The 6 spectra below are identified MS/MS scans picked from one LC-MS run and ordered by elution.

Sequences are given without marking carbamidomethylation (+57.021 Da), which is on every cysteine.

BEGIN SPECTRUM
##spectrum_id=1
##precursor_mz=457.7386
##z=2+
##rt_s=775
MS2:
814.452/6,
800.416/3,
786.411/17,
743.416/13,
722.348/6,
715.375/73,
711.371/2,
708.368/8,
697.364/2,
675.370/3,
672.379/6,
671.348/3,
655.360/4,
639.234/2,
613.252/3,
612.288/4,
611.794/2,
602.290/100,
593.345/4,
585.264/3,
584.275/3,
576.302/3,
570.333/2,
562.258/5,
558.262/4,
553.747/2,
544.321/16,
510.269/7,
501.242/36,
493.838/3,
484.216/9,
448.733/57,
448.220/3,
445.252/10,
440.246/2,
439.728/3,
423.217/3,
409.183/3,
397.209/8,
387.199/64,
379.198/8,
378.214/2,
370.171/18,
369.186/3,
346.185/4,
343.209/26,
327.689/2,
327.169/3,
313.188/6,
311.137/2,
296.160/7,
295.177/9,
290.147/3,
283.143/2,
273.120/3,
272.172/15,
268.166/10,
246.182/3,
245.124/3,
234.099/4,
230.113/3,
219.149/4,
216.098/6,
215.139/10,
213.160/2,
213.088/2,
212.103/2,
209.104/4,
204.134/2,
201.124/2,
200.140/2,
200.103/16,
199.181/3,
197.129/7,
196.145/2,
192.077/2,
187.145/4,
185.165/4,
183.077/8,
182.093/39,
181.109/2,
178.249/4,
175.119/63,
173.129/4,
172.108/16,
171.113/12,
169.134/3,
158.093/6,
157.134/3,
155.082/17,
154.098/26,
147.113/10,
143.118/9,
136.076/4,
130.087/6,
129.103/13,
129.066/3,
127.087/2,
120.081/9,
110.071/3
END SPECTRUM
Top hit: QAITNPDR (99%)
Modifications: none
Precursor error: +1.0 ppm
Backbone bonds with an ion: 7 of 7
Fragment annotation:
158.093  y(1)-NH3
172.108  a(2)
175.119  y(1)
182.093  b(2)-H2O
183.077  b(2)-NH3
187.145  internal IT-CO
197.129  internal IT-H2O
200.103  b(2)
212.103  internal NP
213.088  internal PD
215.139  internal IT
216.098  internal TN
273.120  y(2)-NH3
290.147  y(2)
295.177  b(3)-H2O
296.160  b(3)-NH3
313.188  b(3)
369.186  y(3)-H2O
370.171  y(3)-NH3
387.199  y(3)
397.209  b(4)-NH3
448.733  precursor-H2O++
484.216  y(4)-NH3
501.242  y(4)
510.269  b(5)-H2O
584.275  y(5)-H2O
585.264  y(5)-NH3
602.290  y(5)
697.364  y(6)-H2O
715.375  y(6)
722.348  b(7)-H2O
786.411  y(7)

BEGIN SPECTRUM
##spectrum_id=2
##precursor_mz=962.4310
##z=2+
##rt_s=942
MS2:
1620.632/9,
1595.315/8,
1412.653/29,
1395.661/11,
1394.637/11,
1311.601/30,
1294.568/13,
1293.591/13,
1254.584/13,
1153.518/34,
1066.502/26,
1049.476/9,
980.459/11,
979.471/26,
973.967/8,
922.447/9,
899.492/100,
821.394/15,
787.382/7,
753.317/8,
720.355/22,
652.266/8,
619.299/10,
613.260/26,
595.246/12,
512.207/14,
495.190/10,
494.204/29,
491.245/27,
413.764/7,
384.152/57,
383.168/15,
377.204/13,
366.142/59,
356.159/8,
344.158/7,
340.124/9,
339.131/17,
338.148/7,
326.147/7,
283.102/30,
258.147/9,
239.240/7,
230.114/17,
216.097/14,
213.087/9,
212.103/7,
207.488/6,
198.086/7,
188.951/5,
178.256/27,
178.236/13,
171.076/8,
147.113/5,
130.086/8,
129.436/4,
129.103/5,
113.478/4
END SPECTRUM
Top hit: (-17.03)-QGNTQTGTSSGTTTQNTEK (99%)
Modifications: cyclisation to pyroglutamate on the N-terminus
Precursor error: +1.1 ppm
Backbone bonds with an ion: 15 of 18
Fragment annotation:
129.103  y(1)-H2O
130.086  y(1)-NH3
147.113  y(1)
198.086  internal NT-H2O
212.103  internal TQ-H2O
216.097  internal NT
230.114  internal TQ
258.147  y(2)-H2O
283.102  b(3)
326.147  internal NTQ-H2O
344.158  internal NTQ
356.159  a(4)
366.142  b(4)-H2O
377.204  y(3)
384.152  b(4)
491.245  y(4)
494.204  b(5)-H2O
495.190  b(5)-NH3
512.207  b(5)
595.246  b(6)-H2O
613.260  b(6)
619.299  y(5)
652.266  b(7)-H2O
720.355  y(6)
753.317  b(8)-H2O
821.394  y(7)
922.447  y(8)
979.471  y(9)
1049.476  y(10)-NH3
1066.502  y(10)
1153.518  y(11)
1254.584  y(12)
1293.591  y(13)-H2O
1294.568  y(13)-NH3
1311.601  y(13)
1394.637  y(14)-H2O
1412.653  y(14)

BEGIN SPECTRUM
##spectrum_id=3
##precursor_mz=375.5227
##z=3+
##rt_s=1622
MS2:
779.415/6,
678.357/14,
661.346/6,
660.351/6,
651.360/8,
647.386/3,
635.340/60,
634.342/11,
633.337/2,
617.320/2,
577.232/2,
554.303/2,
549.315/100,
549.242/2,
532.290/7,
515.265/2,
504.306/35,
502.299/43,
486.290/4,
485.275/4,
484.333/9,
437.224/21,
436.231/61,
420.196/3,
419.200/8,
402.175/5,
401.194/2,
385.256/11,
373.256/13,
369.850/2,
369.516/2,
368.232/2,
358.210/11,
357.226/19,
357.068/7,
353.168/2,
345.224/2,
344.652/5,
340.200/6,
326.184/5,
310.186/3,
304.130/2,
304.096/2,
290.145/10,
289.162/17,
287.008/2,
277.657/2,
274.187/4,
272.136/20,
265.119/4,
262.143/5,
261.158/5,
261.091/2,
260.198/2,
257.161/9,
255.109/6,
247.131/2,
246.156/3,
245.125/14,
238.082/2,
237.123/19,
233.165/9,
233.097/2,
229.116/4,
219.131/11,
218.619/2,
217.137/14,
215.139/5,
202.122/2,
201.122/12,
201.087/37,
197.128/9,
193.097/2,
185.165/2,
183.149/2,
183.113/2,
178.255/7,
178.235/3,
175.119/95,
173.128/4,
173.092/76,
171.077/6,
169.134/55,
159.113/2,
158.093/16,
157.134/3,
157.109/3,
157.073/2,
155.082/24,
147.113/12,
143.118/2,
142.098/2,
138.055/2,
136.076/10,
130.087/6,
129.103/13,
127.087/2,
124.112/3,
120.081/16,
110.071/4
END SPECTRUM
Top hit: VDMGAPHLER (85%)
Modifications: none
Precursor error: +1.6 ppm
Backbone bonds with an ion: 4 of 9
Fragment annotation:
110.071  H immonium
157.109  y(1)-H2O
158.093  y(1)-NH3
175.119  y(1)
277.657  y(4)++
326.184  y(5)++
369.516  precursor-H2O+++
369.850  precursor-NH3+++
554.303  y(4)
634.342  y(5)-NH3
651.360  y(5)
779.415  y(7)

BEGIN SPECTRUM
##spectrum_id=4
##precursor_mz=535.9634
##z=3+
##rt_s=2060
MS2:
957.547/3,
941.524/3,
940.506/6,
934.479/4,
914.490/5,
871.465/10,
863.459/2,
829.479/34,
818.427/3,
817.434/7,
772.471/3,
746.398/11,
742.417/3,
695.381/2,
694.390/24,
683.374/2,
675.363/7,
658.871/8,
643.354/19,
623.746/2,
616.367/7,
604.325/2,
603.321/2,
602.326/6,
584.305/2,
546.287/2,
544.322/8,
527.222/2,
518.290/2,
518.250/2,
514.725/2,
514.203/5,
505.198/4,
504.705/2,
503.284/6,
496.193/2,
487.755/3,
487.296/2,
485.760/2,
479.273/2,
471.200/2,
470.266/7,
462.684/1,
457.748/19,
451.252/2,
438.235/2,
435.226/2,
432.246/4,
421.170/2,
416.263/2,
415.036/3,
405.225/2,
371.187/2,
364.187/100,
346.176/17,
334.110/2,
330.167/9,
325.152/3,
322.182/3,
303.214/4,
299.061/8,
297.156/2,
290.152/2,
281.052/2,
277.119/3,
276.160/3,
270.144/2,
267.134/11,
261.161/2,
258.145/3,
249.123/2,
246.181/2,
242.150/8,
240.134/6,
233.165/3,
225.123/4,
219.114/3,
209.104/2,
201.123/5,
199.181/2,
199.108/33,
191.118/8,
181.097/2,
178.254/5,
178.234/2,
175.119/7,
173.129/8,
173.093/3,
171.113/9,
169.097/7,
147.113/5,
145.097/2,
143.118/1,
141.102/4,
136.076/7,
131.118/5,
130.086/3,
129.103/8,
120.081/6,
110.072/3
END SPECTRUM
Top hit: AFAIIRPPGHHSFR (90%)
Modifications: none
Precursor error: -0.3 ppm
Backbone bonds with an ion: 7 of 13
Fragment annotation:
110.072  H immonium
120.081  F immonium
175.119  y(1)
191.118  a(2)
219.114  b(2)
290.152  b(3)
322.182  y(2)
546.287  y(4)
602.326  y(10)++
658.871  y(11)++
694.390  y(12)++
934.479  y(8)

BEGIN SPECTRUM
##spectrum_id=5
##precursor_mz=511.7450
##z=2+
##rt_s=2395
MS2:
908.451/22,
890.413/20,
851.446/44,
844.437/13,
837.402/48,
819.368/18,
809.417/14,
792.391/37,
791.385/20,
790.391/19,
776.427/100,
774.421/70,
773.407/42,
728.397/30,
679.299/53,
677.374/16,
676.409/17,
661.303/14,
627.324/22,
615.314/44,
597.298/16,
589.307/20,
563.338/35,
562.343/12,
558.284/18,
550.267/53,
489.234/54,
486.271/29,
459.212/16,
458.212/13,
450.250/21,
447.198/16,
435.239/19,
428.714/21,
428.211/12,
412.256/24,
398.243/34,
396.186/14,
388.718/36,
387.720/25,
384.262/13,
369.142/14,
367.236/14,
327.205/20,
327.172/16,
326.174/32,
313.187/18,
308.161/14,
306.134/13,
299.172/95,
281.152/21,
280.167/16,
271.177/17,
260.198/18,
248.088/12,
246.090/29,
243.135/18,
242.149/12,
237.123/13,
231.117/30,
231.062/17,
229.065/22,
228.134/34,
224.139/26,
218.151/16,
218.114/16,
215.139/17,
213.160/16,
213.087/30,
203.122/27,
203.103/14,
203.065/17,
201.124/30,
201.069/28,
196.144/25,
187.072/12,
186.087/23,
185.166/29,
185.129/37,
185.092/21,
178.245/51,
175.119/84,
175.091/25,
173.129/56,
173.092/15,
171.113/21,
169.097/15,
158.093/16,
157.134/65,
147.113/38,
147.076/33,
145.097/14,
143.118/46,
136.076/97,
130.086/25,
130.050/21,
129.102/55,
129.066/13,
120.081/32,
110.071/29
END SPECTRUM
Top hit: ETLEDLM(+15.99)R (90%)
Modifications: oxidation on M7
Precursor error: +0.4 ppm
Backbone bonds with an ion: 4 of 7
Fragment annotation:
158.093  y(1)-NH3
175.119  y(1)
203.103  a(2)
213.087  b(2)-H2O
326.174  b(3)-H2O
435.239  y(3)
486.271  y(4)-CH4SO
550.267  y(4)
615.314  y(5)-CH4SO
661.303  y(5)-H2O
728.397  y(6)-CH4SO
792.391  y(6)

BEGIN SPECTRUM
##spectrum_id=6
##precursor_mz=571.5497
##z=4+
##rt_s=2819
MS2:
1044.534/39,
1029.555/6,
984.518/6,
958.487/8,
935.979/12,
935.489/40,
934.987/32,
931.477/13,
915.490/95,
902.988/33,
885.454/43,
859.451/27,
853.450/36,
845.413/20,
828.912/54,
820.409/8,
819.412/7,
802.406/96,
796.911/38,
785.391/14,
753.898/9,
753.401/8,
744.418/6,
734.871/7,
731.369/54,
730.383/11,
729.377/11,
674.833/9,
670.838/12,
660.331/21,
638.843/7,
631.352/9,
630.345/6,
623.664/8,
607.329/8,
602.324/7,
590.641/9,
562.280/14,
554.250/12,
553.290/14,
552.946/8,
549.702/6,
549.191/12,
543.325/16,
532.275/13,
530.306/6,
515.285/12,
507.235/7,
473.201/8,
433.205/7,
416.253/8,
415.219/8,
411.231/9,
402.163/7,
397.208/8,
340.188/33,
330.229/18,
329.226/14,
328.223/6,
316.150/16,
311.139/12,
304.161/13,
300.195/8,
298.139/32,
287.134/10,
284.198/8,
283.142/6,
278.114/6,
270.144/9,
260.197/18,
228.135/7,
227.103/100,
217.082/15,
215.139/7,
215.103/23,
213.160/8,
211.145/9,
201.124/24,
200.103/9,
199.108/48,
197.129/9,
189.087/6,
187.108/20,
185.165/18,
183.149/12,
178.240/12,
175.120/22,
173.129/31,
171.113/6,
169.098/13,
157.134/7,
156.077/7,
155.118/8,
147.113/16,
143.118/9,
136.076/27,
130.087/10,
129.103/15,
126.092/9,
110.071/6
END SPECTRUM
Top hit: VDTVVISTQHRPDIDM(+15.99)ATLR (99%)
Modifications: oxidation on M16
Precursor error: +0.4 ppm
Backbone bonds with an ion: 10 of 19
Fragment annotation:
110.071  H immonium
175.120  y(1)
187.108  a(2)
215.103  b(2)
298.139  b(3)-H2O
300.195  internal TVV
304.161  y(5)++
316.150  b(3)
397.208  b(4)-H2O
415.219  b(4)
532.275  b(10)-NH3++
543.325  y(5)-CH4SO
552.946  y(14)+++
590.641  y(15)+++
607.329  y(5)
623.664  y(16)+++
638.843  y(11)-CH4SO++
670.838  y(11)++
734.871  y(12)++
753.401  y(13)-CH4SO++
753.898  y(13)-CH4SO++ isotope
785.391  y(13)++
796.911  y(14)-CH4SO++
820.409  y(14)-NH3++
828.912  y(14)++
853.450  y(15)-CH4SO++
885.454  y(15)++
902.988  y(16)-CH4SO++
934.987  y(16)++
935.489  y(16)++ isotope
984.518  y(17)++

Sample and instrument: Species: Moorella thermoacetica ATCC 39073. Proteolytic enzyme: trypsin. Recorded with HCD fragmentation (instrument: Orbitrap Fusion Lumos).